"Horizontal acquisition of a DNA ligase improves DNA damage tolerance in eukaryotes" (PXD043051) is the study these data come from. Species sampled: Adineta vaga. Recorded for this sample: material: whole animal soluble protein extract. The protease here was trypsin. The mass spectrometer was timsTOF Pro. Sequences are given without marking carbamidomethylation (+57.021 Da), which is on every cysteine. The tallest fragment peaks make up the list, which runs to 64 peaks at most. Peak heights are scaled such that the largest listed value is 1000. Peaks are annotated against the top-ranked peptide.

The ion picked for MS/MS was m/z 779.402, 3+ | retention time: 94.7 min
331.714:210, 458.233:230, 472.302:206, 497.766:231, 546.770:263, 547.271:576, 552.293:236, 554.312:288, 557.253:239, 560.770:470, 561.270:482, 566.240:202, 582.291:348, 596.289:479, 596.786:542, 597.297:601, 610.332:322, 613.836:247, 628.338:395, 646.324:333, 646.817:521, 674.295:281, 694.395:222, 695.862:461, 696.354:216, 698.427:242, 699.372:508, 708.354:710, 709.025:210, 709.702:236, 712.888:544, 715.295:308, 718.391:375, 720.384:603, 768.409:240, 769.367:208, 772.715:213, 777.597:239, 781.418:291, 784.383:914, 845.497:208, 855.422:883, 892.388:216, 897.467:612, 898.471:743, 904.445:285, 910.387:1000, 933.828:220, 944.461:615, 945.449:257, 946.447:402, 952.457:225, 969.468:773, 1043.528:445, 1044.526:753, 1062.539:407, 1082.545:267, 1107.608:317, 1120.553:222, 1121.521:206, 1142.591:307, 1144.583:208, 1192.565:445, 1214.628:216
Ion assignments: 708.354 -> y7; 855.422 -> y8 +F; 969.468 -> y9 +N; 1082.545 -> y10 +L; 720.384 -> y13^2 +PLF; 557.253 -> b5; 784.383 -> b7 +NI; 897.467 -> b8 +L; 1107.608 -> b10 +PL; 768.409 -> y14-17^2
Potential peptides:
* LADEQNILPLFLNFSAQTSSK (90%)
Mods: none
Elemental formula: C105H166N26O34
Order not fixed by the main ion series: L1-Q5, N6-I7, P9-L10, S15-K21